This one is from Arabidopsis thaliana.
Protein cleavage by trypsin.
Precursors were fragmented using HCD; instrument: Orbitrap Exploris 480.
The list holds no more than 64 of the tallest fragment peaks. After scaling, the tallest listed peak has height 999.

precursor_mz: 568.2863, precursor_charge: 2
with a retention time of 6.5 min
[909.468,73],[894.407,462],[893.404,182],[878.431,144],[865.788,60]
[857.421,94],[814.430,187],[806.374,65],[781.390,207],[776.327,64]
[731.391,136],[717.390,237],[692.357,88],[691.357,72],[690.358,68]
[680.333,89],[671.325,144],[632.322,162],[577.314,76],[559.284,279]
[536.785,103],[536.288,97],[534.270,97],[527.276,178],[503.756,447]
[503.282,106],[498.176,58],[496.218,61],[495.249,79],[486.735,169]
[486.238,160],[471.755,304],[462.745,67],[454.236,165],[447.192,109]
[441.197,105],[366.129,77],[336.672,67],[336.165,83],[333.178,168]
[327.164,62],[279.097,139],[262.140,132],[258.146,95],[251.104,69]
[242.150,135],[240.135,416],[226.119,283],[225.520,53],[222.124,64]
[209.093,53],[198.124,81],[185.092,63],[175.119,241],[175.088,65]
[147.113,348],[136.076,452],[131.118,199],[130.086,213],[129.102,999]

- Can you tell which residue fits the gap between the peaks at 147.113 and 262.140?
  Subtraction gives 115.027, which matches the residue mass of aspartate (D) (115.027).

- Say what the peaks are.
  129.102 -> y(1)-H2O | 503.756 -> y(9)^2+ | 240.135 -> b(2)-H2O | 147.113 -> y(1) | 559.284 -> precursor-H2O^2+ | 130.086 -> y(1)-NH3 | 814.430 -> y(8)-CH4SO | 333.178 -> y(3) | 632.322 -> y(6) | 486.238 -> b(4)-H2O | 878.431 -> y(8) | 731.391 -> y(7) | 242.150 -> int(AVA) | 262.140 -> y(2) | 447.192 -> int(M[Oxidation]VEA) | 503.282 -> y(5) | 536.785 -> precursor-CH4SO^2+ isotope | 536.288 -> precursor-CH4SO^2+ | 258.146 -> b(2) | 857.421 -> b(8)-NH3 | 495.249 -> y(9)-NH3^2+

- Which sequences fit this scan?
  * EKM[Oxidation]VEAVADK (confident, 99%)

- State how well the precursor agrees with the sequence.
  The computed m/z is 568.2868; the error is therefore -0.9 ppm.

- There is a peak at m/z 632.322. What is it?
  The signal at m/z 632.322 is annotated y(6): the last 6 residues (EAVADK), charge 1+.

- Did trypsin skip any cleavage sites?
  1 left uncut: after K2.

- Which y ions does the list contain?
  y1, y2, y3, y5, y6, y7, y8 and y9.